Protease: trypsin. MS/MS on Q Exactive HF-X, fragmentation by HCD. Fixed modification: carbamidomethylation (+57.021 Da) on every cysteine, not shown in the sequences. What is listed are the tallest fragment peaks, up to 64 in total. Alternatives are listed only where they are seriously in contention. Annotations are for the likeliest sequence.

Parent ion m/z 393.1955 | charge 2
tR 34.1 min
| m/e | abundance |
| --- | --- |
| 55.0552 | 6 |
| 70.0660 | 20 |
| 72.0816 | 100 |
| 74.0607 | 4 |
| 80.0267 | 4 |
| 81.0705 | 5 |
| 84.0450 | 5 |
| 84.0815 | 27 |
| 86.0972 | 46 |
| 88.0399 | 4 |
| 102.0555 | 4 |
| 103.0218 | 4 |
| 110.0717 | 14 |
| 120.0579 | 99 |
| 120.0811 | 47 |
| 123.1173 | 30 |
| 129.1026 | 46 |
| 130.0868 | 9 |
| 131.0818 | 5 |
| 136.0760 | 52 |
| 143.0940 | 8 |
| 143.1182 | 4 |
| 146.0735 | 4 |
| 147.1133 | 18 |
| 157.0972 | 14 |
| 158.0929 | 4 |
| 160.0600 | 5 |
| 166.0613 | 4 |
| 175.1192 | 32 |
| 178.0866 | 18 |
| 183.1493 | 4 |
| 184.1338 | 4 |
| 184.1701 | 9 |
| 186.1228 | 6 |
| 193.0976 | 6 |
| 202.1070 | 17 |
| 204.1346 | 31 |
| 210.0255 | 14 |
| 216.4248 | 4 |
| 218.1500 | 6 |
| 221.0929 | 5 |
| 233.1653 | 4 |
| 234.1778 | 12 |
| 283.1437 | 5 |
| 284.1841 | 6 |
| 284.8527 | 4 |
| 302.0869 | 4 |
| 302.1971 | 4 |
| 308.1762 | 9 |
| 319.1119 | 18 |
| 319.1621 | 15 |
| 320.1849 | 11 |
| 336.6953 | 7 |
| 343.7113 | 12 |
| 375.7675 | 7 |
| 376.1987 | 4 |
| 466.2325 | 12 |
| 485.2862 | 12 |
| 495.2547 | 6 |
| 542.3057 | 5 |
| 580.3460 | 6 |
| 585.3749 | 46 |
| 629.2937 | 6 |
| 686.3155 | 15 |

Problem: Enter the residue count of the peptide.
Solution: The peptide has 7 residues.

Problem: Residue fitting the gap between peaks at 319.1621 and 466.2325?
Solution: The two peaks differ by 147.0704; this matches phenylalanine (F), residue mass 147.0684.

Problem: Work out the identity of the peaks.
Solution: 147.1133 (y1 +K) | 204.1346 (y2 +G) | 319.1621 (y3 +D) | 466.2325 (y4 +F) | 629.2937 (y5 +Y) | 686.3155 (y6 +G) | 157.0972 (b2 +VG) | 130.0868 (y1-17) | 186.1228 (y2-18) | 129.1026 (a2) | 72.0816 (imm(V)) | 84.0815 (imm(K-17)) | 88.0399 (imm(D)) | 120.0811 (imm(F)) | 136.0760 (imm(Y))

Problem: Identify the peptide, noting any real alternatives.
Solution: VGYFDGK 99%

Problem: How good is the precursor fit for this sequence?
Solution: With a calculated m/z of 393.1951, the error comes to +1.1 ppm.